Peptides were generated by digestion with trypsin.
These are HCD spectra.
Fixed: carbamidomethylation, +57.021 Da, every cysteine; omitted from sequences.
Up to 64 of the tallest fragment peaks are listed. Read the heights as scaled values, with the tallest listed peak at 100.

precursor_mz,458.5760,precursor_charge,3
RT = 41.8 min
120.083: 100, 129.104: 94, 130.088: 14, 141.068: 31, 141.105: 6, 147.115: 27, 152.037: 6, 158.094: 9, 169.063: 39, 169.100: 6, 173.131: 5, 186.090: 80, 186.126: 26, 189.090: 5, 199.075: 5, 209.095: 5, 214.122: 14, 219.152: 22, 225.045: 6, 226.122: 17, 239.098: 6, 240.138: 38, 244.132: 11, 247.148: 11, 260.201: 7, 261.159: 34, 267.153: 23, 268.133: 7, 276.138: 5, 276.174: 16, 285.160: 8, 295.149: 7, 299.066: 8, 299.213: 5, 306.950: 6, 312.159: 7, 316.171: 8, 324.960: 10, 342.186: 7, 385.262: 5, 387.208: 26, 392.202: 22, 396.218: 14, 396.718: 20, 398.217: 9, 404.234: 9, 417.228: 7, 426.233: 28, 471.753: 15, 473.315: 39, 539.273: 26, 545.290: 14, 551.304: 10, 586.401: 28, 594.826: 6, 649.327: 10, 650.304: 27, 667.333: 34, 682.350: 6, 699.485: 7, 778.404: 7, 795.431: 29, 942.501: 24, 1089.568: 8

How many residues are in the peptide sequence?
Number of residues: 11.

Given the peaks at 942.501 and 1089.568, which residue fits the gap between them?
The step is 147.067; phenylalanine (F) has residue mass 147.068 and matches it.

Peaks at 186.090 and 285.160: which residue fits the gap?
A residue mass of 99.068, that of valine (V), matches the observed gap of 99.070.

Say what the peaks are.
y1 +K = 147.115, y2 +I = 260.201, y5 +N(deam)YE = 667.333, y6 +K = 795.431, y6²⁺ = 398.217, y7 +F = 942.501, y7²⁺ = 471.753, y8 +F = 1089.568, y8²⁺ = 545.290, y9²⁺ +V = 594.826, b2 +AN = 186.090, b3 +V = 285.160, y1-H2O = 129.104, y1-NH3 = 130.088, y5-H2O = 649.327, y5-NH3 = 650.304, y6-NH3 = 778.404, b2-NH3 = 169.063, b3-NH3 = 268.133, a2 = 158.094, int(NV-CO) = 186.126, int(NV) = 214.122, int(VF-CO) = 219.152, int(KN(deam)) = 244.132, int(VF) = 247.148, int(FF-CO) = 267.153, int(FK) = 276.174, int(FF) = 295.149, Imm-F = 120.083

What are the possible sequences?
ANVFFKN(deam)YEIK
Reliability: very likely

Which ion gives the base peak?
The ion Imm-F accounts for m/z 120.083: the immonium ion of phenylalanine.

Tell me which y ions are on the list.
y1, y2, y5, y6, y7, y8 and y9.